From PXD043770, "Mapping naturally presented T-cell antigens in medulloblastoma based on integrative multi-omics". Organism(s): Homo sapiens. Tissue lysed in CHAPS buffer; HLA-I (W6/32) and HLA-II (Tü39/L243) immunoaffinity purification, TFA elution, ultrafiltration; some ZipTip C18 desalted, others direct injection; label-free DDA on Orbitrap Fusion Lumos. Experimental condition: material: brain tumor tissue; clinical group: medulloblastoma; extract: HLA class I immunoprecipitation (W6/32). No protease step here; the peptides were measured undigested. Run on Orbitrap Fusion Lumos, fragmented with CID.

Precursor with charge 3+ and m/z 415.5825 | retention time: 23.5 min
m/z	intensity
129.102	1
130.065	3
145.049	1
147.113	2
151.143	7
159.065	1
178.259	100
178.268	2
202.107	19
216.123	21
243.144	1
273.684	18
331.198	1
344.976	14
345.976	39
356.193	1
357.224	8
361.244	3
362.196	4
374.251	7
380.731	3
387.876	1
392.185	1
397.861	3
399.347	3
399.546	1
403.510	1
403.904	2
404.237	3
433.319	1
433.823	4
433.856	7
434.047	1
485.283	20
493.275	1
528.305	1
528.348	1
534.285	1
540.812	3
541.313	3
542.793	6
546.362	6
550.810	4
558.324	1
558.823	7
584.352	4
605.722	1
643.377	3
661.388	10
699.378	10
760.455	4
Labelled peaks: y1 +K (147.11), y3 +TI (361.24), y5 +GK (546.36), y5^2+ (273.68), y6 +D (661.39), y6^2+ (331.20), y7 +V (760.46), y7^2+ (380.73), b3 +RSI (357.22), b4 +Q (485.28), b4^2+ (243.14), b5 +V (584.35), b6 +D (699.38), b9^2+ +GKT (493.28), y1-H2O (129.10), y5-H2O (528.35), y6-H2O (643.38), b10-H2O^2+ (540.81), b10-H2O^2+ M+1 (541.31)
Suggested sequence: RSIQVDGKTIK (confident)
Mods: none; Calculated mass: 1243.7248 Da; Cleavages seen: 7 of 10; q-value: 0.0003; Observed mass: 1243.726 Da